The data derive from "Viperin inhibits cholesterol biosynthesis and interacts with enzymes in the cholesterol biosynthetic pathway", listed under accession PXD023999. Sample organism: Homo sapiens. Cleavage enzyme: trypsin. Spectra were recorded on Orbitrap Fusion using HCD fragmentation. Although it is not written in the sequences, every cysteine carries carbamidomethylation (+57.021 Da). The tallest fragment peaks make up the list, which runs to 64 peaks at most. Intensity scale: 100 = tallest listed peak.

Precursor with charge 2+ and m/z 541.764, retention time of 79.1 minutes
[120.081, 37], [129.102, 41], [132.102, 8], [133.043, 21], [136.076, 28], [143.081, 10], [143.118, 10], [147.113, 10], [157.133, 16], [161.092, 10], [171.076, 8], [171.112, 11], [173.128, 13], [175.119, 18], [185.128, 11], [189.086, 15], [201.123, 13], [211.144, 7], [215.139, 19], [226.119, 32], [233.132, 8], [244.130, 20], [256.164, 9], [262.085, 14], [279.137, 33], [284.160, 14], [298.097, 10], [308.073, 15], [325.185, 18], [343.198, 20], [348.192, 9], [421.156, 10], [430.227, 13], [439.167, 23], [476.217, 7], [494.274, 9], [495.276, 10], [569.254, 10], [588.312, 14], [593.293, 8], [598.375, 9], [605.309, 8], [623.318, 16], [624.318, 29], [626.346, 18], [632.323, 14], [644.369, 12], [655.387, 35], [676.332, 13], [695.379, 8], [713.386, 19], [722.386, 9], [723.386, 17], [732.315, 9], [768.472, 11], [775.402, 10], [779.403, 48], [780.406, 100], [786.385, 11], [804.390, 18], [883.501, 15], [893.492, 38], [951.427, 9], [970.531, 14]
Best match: DKVSLTCM[+15.9949]I (confidence 99%)
PTMs: oxidation on M8
Calculated monoisotopic mass: 1081.5148 Da
Intensity explained: 27%
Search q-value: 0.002
Measured neutral mass: 1081.513 Da
Order not fixed by the main ion series: D1-K2, L5-T6
Assigned peaks: 132.102 y1, 279.137 y2, 439.167 y3, 244.130 b2, 343.198 b3, 430.227 b4, 804.390 b7, 951.427 b8, 476.217 b8(2+), 215.139 y2-64, 421.156 y3-18, 676.332 y6-64, 775.402 y7-64, 226.119 b2-18, 325.185 b3-18, 626.346 b6-18, 786.385 b7-18, 133.043 imm. C(cam)